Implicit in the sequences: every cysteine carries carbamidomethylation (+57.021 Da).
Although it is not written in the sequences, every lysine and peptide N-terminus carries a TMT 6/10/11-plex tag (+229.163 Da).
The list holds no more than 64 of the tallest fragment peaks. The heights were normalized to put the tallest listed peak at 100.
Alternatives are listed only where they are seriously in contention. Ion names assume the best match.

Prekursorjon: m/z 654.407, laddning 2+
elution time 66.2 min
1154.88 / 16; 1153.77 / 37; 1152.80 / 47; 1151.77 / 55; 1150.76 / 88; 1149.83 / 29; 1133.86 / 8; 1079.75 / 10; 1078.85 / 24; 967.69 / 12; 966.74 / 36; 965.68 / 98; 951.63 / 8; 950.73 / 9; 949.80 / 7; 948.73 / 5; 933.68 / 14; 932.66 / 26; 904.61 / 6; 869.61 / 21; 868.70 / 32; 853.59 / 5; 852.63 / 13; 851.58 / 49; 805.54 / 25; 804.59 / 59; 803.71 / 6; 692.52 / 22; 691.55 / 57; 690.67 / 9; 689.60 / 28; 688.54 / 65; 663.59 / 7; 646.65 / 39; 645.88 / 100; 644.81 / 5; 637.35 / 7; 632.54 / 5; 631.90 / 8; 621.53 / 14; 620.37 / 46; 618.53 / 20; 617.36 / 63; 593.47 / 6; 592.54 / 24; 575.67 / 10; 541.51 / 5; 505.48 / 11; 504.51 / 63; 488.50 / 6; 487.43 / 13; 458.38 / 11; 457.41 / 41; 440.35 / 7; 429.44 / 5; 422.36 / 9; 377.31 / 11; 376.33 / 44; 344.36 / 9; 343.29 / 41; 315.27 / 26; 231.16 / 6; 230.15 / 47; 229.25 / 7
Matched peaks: 645.88: p-H2O++ | 965.68: y6 | 688.54: y4 | 617.36: y3 | 504.51: y2 | 804.59: b5 | 691.55: b4 | 851.58: y5 | 620.37: b3 | 376.33: y1 | 457.41: b2 | 343.29: b1 | 966.74: y6 M+1 | 689.60: y4 M+1 | 932.66: b6 | 315.27: a1 | 805.54: b5 M+1 | 592.54: a3 | 692.52: b4 M+1 | 618.53: y3 M+1 | 933.68: b6 M+1 | 621.53: b3 M+1 | 487.43: y2-NH3 | 852.63: y5 M+1 | 377.31: y1 M+1 | 458.38: b2 M+1 | 505.48: y2 M+1 | 440.35: b2-NH3 | 904.61: a6 | 948.73: y6-NH3 | 429.44: a2
Possible peptides:
- INYAIQK 0.99
Calculated monoisotopic mass: 1306.8015 Da
Bond coverage: 6 of 6
Source protein: Circadian clock oscillator protein KaiC (kaiC, Q79PF4)
Protein positions: 130-136
Taxon: Synechococcus elongatus
Order not fixed by the main ion series: none

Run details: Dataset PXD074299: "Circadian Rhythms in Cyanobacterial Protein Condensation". Sample from Synechococcus elongatus PCC 7942 = FACHB-805. Pellet and supernatant proteins chloroform-methanol extracted, trypsin digested, TMT labelled and fractionated; nano C18 Reprosil column, 180 min ACN gradient, Orbitrap Fusion Lumos DDA top20 HCD. The digestion used trypsin. Instrument: Orbitrap Fusion Lumos; fragmentation: CID. The fragment scans are low resolution (about ±0.5 m/z).